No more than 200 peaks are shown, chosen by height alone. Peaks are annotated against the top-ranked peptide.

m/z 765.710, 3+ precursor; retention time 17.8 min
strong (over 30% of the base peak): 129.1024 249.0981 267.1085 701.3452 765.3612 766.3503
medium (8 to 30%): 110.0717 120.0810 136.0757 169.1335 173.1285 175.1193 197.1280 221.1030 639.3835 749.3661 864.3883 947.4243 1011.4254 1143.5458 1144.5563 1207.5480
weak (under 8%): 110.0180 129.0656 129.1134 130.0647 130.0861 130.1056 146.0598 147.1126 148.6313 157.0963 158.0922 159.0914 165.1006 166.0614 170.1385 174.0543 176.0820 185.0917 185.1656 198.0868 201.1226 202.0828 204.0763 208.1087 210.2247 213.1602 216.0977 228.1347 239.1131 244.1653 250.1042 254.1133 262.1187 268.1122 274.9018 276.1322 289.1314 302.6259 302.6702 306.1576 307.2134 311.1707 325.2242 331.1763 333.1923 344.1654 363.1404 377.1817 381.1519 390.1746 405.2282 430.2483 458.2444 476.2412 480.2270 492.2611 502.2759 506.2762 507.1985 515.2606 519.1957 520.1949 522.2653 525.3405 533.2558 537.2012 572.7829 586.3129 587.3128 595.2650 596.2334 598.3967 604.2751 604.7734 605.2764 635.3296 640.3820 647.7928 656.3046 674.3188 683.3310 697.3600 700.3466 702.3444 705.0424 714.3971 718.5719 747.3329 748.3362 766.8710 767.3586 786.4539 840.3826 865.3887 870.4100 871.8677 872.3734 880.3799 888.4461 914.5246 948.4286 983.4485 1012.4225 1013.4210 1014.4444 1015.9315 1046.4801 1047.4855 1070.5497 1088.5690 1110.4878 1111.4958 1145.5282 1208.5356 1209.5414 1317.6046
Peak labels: 175.1193 y1, 306.1576 y2, 405.2282 y3, 506.2762 y4, 749.3661 y6, 864.3883 y7, 1011.4254 y8, 1110.4878 y9, 1207.5480 y10, 604.2751 y10 2+, 647.7928 y11 2+, 656.3046 y17 3+, 201.1226 b2, 525.3405 b5, 639.3835 b6, 786.4539 b7, 1088.5690 b10, 158.0922 y1-NH3, 289.1314 y2-NH3, 947.4243 y8-CH4SO, 1143.5458 y10-CH4SO, 595.2650 y10-H2O 2+, 1317.6046 y12-CH4SO, 173.1285 a2, 311.1707 internal-PVN, 325.2242 internal-KPV, 344.1654 internal-PVM(ox), 390.1746 internal-NFQ, 120.0810 F immonium, 129.1134 R immonium, 604.7734 y10 2+ isotope, 605.2764 y10 2+ 2nd isotope, 640.3820 b6 isotope, 865.3887 y7 isotope, 948.4286 y8-CH4SO isotope, 1012.4225 y8 isotope, 1013.4210 y8 2nd isotope, 1111.4958 y9 isotope, 1144.5563 y10-CH4SO isotope
Ranked matches:
1. SIKPVNFQSSPVM(ox)DNETVMR - 0.99
PTMs: oxidation on M13
Formula: C97H159N27O33S2
Monoisotopic mass: 2294.1035 Da
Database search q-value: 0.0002
Taxon: Brachypodium distachyon

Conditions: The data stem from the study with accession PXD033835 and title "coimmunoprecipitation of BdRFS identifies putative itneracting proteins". The sample material stems from Brachypodium distachyon. Sample details: material: leaf; health: healthy; extract: co-immunoprecipitation eluate, in-gel trypsin digest. Protease for the digest: trypsin. MS2 spectra: HCD, acquired on Q Exactive HF.